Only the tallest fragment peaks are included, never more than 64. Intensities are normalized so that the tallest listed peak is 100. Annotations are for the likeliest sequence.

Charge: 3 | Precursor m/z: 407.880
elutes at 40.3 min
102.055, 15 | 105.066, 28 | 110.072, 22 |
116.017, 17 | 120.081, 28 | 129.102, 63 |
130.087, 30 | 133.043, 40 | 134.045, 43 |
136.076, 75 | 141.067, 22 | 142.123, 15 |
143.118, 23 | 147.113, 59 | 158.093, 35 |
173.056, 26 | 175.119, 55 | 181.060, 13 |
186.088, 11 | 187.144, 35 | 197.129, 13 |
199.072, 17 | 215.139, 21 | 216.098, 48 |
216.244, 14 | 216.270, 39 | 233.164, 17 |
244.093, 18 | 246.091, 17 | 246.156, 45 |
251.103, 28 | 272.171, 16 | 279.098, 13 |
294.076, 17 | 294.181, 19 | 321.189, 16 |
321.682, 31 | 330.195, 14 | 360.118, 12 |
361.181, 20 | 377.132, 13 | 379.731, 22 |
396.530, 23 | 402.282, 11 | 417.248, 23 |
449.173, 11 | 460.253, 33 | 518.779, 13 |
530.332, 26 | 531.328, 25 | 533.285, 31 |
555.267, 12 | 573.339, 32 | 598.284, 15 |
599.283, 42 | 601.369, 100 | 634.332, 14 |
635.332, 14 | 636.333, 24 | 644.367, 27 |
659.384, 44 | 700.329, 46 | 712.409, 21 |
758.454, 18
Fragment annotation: 175.119: y1 | 402.282: y3 | 531.328: y4 | 659.384: y5 | 330.195: y5 2+ | 758.454: y6 | 379.731: y6 2+ | 518.779: y8 2+ | 186.088: b2 | 321.189: y5-H2O 2+ | 321.682: y5-NH3 2+ | 158.093: a2 | 102.055: Imm-E | 136.076: Imm-Y
Call: NADYVQEVKR
How sure: almost certain
Monoisotopic mass: 1220.6149 Da | Protein match: Synaptic vesicle membrane protein VAT-1 homolog-like (VAT1L, Q9HCJ6) | Protein positions: 232-241 | Protein's organism: Homo sapiens | Observed mass: 1220.618 Da | Order not fixed by the main ion series: N1-A2, D3-Y4, V8-K9

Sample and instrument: Organism: Homo sapiens. Experimental condition: material: brain tissue; clinical group: idiopathic Parkinson's disease. Protease for the digest: trypsin. Which instrument and fragmentation? Q Exactive HF and HCD.